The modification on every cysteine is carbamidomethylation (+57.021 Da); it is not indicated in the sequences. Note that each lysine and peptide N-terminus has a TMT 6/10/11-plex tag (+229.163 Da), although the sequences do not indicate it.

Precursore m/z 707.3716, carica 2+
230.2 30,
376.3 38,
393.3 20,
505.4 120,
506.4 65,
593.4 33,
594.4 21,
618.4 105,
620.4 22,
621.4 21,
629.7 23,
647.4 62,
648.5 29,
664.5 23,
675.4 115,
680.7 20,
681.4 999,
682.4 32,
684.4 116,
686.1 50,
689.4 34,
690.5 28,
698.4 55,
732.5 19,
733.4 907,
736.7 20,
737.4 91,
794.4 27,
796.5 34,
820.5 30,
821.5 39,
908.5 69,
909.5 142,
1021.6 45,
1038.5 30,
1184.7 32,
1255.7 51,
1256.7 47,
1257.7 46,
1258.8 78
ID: CLDDPPAQIR
Estimated confidence: 50%
Also possible: CDLDPPAQIR (10%)
The order of two neighbouring residues is in doubt.
Observed mass: 1412.729 Da
Fragment matches, assuming the first:
230.2 30 = unknown,
376.3 38 = unknown,
393.3 20 = unknown,
505.4 120 = unknown,
506.4 65 = unknown,
593.4 33 = unknown,
594.4 21 = unknown,
618.4 105 = b3,
620.4 22 = unknown,
621.4 21 = unknown,
629.7 23 = unknown,
647.4 62 = unknown,
648.5 29 = unknown,
664.5 23 = y6-NH3,
675.4 115 = unknown,
680.7 20 = unknown,
681.4 999 = y6,
682.4 32 = y6 isotope,
684.4 116 = unknown,
686.1 50 = unknown,
689.4 34 = unknown,
690.5 28 = unknown,
698.4 55 = precursor-H2O++,
732.5 19 = unknown,
733.4 907 = b4,
736.7 20 = unknown,
737.4 91 = unknown,
794.4 27 = unknown,
796.5 34 = y7,
820.5 30 = unknown,
821.5 39 = unknown,
908.5 69 = unknown,
909.5 142 = b6-H2O,
1021.6 45 = unknown,
1038.5 30 = unknown,
1184.7 32 = unknown,
1255.7 51 = unknown,
1256.7 47 = unknown,
1257.7 46 = unknown,
1258.8 78 = unknown

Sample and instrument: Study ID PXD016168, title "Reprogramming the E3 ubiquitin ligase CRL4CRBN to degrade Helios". Sample source (organism): Homo sapiens. Sample details: run type: fraction series; strain: Jurkat; material: cells; health: T-cell acute lymphoblastic leukemia cell line; time: 4 hours; tmt channels: vehicle (DMSO) x3, ALV1 1 µM, ALV2 1 µM; fraction: 24. Proteins were digested with trypsin. Setup: Orbitrap Fusion Lumos, CID. Fragment tolerance: 0.5 m/z.